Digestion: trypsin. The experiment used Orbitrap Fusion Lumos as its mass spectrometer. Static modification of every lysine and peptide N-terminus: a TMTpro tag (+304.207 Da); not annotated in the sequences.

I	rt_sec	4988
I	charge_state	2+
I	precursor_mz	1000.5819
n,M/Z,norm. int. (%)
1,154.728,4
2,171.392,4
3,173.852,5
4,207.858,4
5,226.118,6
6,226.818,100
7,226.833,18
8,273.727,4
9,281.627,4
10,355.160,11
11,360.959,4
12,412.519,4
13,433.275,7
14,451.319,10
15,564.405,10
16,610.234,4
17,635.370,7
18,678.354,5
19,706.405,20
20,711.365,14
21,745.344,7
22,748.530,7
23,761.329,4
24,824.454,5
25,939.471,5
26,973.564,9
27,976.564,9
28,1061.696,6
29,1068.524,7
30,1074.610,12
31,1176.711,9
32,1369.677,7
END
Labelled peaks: b3 711.365, y1 451.319, y2 564.405, y8 1176.711, y4 748.530, b6 1068.524, b1 433.275, y7 1061.696, b5 939.471, b4 824.454
Putative peptide: QYDIN[+0.9840]EAIALLK
Conf.: 99%
Modifications: deamidation on N5
Molecular formula: C79[13C]14H152N16[15N]4O27
Intensity explained: 24%
Bond coverage: 8 of 11
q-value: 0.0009
Observed mass: 1999.149 Da
Order not fixed by the main ion series: Y2-D3, A7-I8, A9-L10